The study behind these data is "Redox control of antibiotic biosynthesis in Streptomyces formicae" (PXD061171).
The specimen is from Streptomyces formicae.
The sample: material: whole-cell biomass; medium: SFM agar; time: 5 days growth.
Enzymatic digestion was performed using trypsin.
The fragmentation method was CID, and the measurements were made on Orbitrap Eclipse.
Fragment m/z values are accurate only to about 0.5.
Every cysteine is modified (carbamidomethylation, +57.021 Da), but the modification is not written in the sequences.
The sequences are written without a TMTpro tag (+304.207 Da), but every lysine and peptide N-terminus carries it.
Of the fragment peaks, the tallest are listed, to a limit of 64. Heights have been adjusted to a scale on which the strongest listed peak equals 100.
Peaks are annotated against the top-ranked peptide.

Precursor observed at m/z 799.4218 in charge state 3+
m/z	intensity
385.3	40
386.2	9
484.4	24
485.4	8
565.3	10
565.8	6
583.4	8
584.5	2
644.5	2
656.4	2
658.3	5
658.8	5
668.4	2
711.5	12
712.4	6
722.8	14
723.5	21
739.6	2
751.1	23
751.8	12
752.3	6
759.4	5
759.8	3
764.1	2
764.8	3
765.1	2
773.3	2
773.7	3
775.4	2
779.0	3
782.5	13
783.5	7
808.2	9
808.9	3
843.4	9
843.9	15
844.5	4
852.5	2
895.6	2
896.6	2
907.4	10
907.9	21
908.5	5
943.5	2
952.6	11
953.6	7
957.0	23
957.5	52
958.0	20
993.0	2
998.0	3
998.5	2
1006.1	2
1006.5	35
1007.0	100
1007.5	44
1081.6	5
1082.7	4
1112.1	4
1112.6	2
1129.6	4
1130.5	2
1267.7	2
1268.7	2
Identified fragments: 385.3: y3 +PLR, 484.4: y4 +V, 583.4: y5 +V, 711.5: y6 +Q, 782.5: y7 +A, 895.6: y8 +L, 952.6: y9 +G, 1081.6: y10 +E, 1267.7: y11 +W, 656.4: b3 +HDV, 1129.6: b7, 565.3: b7(2+), 658.3: b8(2+) +W, 722.8: b9(2+) +E, 751.8: b10(2+) +G, 808.2: b11(2+) +L, 843.4: b12(2+) +A, 907.9: b13(2+) +Q, 957.5: b14(2+) +V, 1006.5: b15(2+) +V, 1112.6: b7-NH3, 386.2: y3 13C, 485.4: y4 13C, 584.5: y5 13C, 712.4: y6 13C, 783.5: y7 13C, 953.6: y9 13C, 1082.7: y10 13C, 1130.5: b7 13C
Proposed peptide: HDVTDEQWEGLAQVVPLR, probability 0.99
Modified residues: only the fixed ones
Molecular formula: C100[13C]7H167N27[15N]2O33
Error: -0.9 ppm
Explained intensity: 50%
Cleavages seen: 10 of 17
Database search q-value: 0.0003
Species: Streptomyces formicae
Order not fixed by the main ion series: H1-V3, T4-Q7, P16-R18